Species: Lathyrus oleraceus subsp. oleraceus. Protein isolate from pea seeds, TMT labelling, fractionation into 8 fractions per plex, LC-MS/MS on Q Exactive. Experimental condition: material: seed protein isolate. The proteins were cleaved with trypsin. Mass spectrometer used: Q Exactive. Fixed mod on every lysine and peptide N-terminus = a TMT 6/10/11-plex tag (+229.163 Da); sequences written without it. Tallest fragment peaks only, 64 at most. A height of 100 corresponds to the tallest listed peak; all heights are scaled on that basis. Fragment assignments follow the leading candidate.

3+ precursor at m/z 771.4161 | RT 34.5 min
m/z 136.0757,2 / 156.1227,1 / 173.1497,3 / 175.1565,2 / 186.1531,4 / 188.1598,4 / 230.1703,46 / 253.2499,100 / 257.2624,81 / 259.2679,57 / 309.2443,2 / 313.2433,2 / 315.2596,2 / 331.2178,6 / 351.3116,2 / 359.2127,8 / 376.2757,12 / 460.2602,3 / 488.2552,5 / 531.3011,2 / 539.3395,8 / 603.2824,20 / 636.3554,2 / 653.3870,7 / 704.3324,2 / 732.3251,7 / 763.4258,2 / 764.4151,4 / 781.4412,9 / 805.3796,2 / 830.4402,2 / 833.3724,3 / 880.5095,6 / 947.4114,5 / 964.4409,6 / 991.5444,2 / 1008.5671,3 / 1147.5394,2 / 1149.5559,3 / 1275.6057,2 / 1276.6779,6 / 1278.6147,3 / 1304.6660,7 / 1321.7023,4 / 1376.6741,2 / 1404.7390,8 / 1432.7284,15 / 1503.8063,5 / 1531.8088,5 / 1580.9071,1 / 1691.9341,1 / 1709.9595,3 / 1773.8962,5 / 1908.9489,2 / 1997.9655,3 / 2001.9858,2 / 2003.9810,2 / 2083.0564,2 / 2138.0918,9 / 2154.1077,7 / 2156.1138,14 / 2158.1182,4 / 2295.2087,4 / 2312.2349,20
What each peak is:
mz,ion
230.1703,cleaved tag
603.2824,b3
2312.2349,parent
1432.7284,b8
376.2757,y1
781.4412,y4
539.3395,y2
1404.7390,a8
359.2127,b1
653.3870,y3
1304.6660,b7
732.3251,b4
331.2178,a1
880.5095,y5
1276.6779,a7
488.2552,b2
1503.8063,a9
1773.8962,b11
1531.8088,b9
947.4114,b6
764.4151,y4-NH3
1709.9595,y10
833.3724,b5
1008.5671,y6
460.2602,a2
830.4402,b10(2+)
704.3324,a4
805.3796,a5
991.5444,y6-NH3
636.3554,y3-NH3
136.0757,imm Y
763.4258,y4-H2O
1691.9341,y10-H2O
1580.9071,y9
Assignment: EEDETNKQVQNYK
Confidence: confident
Modified residues: only the fixed ones
Chemical formula: C91[13C]12H165N22[15N]3O34
Cleavages seen: 12 of 12
Species: Pisum sativum
Order not shown by the fragments: none